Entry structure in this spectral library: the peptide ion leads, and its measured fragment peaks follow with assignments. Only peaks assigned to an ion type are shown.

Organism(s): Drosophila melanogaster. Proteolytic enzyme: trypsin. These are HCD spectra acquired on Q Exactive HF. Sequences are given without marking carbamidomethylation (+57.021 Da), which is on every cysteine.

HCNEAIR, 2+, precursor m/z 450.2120
84.045; 2 (imm. E-H2O)
86.097; 16 (imm. L/I)
87.056; 9 (imm. N)
110.072; 100 (imm. H)
133.043; 2 (imm. C(cam))
158.092; 5 (y1-NH3)
175.119; 29 (y1)
288.202; 2 (y2)
298.098; 8 (b2)
359.241; 6 (y3)
488.283; 2 (y4)
602.328; 14 (y5)
762.357; 16 (y6)
Chance of being right: 98%

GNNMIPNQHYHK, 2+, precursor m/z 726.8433
110.072; 3 (imm. H)
129.102; 6 (y1-H2O)
136.076; 4 (imm. Y)
147.113; 5 (y1)
172.071; 15 (b2)
258.118; 4 (a3)
269.088; 4 (b3-NH3)
284.172; 4 (y2)
286.115; 46 (b3)
389.159; 4 (a4)
400.128; 5 (b4-NH3)
417.152; 20 (b4)
447.236; 4 (y3)
462.230; 5 (y7²⁺)
477.218; 11 (int PNQH)
584.292; 4 (y4)
640.282; 28 (int PNQHY)
777.339; 15 (int PNQHYH)
923.450; 100 (y7)
1036.529; 12 (y8)
Chance of being right: 99%

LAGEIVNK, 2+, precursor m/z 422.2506
72.082; 15 (imm. V)
84.045; 2 (imm. E-H2O)
84.081; 6 (imm. K-NH3)
86.097; 100 (imm. L/I)
87.056; 3 (imm. N)
102.056; 4 (imm. E)
129.103; 11 (y1-H2O)
130.086; 7 (y1-NH3)
147.113; 13 (y1)
157.134; 26 (a2)
185.129; 11 (b2)
185.165; 19 (int IV-CO)
187.072; 2 (int GE)
213.160; 6 (int IV)
242.150; 2 (b3)
244.129; 1 (y2-NH3)
258.109; 3 (int AGE)
261.156; 13 (y2)
300.156; 8 (int GEI)
343.199; 3 (y3-NH3)
360.225; 7 (y3)
371.193; 3 (b4)
473.309; 4 (y4)
659.372; 5 (y6)
730.411; 2 (y7)
Chance of being right: 99%

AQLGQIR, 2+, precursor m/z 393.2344
84.045; 31 (imm. Q-NH3)
86.097; 100 (imm. L/I)
101.071; 15 (imm. Q)
172.108; 6 (a2)
175.119; 64 (y1)
183.076; 59 (b2-NH3)
200.103; 78 (b2)
271.175; 11 (y2-NH3)
288.202; 26 (y2)
299.171; 13 (int QLG)
384.228; 6 (p-H2O²⁺)
416.261; 15 (y3)
473.284; 56 (y4)
586.367; 66 (y5)
Chance of being right: 99%

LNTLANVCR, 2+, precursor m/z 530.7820
74.061; 3 (imm. T)
86.097; 87 (imm. L/I)
87.056; 2 (imm. N)
175.118; 15 (y1)
187.145; 13 (int TL-CO)
197.129; 3 (int TL-H2O)
200.140; 12 (a2)
211.108; 18 (b2-NH3)
215.139; 7 (int TL)
216.098; 9 (int NT)
228.134; 43 (b2)
285.155; 3 (int ANV)
311.171; 27 (b3-H2O)
312.153; 5 (b3-NH3)
318.124; 10 (y2-NH3)
329.181; 23 (b3)
335.149; 14 (y2)
400.218; 2 (int NTLA)
417.189; 2 (y3-NH3)
434.220; 8 (y3)
465.235; 8 (y8-H2O²⁺)
548.261; 42 (y4)
602.269; 2 (y5-NH3)
619.298; 100 (y5)
732.382; 46 (y6)
815.416; 3 (y7-H2O)
833.433; 57 (y7)
930.457; 3 (y8-NH3)
947.477; 12 (y8)
Chance of being right: 99%